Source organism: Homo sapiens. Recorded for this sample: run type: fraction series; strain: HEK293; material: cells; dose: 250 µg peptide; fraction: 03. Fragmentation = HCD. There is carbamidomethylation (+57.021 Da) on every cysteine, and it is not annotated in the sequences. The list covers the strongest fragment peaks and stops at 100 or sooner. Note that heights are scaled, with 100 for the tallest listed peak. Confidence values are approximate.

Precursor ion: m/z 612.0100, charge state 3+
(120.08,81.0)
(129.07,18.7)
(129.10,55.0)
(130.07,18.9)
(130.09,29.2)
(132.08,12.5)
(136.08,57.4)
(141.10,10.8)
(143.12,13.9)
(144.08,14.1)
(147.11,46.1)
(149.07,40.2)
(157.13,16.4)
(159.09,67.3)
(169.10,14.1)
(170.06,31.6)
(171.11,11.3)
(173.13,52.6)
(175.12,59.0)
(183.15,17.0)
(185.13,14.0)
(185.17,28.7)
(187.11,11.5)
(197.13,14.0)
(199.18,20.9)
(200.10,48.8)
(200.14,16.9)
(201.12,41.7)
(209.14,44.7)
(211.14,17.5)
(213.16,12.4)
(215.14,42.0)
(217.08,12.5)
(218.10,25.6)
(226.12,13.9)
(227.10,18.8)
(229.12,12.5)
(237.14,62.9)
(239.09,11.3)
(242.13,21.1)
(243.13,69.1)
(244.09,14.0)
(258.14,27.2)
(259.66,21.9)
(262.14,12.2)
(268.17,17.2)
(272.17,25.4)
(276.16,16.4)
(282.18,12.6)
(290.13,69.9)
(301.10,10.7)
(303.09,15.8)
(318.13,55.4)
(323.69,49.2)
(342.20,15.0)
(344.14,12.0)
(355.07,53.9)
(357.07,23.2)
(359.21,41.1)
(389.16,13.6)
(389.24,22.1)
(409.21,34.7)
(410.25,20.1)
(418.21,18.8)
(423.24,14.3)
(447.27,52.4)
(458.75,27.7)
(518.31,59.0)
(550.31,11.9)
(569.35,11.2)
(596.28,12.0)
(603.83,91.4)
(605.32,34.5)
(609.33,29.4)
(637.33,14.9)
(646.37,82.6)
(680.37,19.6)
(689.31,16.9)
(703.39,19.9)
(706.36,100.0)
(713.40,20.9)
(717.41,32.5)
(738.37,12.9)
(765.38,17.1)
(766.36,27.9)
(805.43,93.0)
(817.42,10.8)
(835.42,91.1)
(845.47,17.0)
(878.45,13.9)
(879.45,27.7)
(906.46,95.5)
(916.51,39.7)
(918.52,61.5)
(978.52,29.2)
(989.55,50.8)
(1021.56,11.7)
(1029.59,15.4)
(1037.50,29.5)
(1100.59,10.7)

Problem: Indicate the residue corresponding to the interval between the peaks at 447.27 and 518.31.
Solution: gap=71.04; residue=alanine (A); residue mass=71.04

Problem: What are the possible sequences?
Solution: HVPLAQAQALVTSELEK
Reliability: 90%

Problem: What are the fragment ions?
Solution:
129.10: y1-H2O
130.09: y1-NH3
147.11: y1
209.14: a2
237.14: b2
258.14: y2-H2O
259.66: b5^2
276.16: y2
282.18: internal PLA
318.13: internal TSE
323.69: b6^2
359.21: b7^2
389.24: y3
423.24: b8^2
447.27: b4
458.75: b9^2
518.31: b5
550.31: y10-H2O^2
605.32: y5
646.37: b6
706.36: y6
717.41: b7
805.43: y7
845.47: b8
916.51: b9
918.52: y8
989.55: y9
1029.59: b10
1100.59: y10-NH3

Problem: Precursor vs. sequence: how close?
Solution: Error +4.7 ppm vs. calculated m/z 612.0071.